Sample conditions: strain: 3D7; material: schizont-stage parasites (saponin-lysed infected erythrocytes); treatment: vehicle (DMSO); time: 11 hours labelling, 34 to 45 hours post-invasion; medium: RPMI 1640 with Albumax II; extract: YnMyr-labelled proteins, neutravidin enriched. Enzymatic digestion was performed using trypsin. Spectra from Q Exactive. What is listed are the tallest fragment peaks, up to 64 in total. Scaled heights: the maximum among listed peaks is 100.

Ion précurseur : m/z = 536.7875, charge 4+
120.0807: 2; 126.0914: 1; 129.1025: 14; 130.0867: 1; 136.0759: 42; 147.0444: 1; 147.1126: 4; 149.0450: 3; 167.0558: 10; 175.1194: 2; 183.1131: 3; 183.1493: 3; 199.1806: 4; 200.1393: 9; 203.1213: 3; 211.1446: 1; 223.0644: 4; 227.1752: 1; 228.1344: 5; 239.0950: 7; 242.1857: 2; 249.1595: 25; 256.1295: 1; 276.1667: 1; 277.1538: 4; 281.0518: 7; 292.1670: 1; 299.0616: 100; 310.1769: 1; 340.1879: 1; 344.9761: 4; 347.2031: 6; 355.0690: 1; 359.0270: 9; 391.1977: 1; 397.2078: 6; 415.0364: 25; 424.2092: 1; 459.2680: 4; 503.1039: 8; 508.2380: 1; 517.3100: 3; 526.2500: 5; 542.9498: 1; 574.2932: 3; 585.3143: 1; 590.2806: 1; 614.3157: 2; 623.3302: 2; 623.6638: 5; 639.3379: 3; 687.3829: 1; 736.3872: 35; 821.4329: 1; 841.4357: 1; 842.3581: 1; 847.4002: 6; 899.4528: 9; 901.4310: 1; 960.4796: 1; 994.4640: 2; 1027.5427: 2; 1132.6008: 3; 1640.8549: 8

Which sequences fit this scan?
YLNINKEEIKYPIESYK
Match probability: 0.99

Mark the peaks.
136.08 -> imm(Y), 736.39 -> y6, 249.16 -> a2, 129.10 -> y1-H2O, 899.45 -> y7, 1640.85 -> y13, 397.21 -> y3, 526.25 -> y4, 147.11 -> y1, 277.15 -> b2, 639.34 -> y5, 623.33 -> y15+++, 1027.54 -> y8, 508.24 -> y4-H2O, 130.09 -> y1-NH3, 590.28 -> internal-PIESY, 340.19 -> internal-PIE, 585.31 -> y14+++, 310.18 -> y2, 292.17 -> y2-H2O, 391.20 -> b3

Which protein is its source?
Phosphatidylserine decarboxylase proenzyme (Q9GPP8), residues 101 to 117.

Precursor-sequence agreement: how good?
m/z (calc) = 536.7873; error = +0.4 ppm.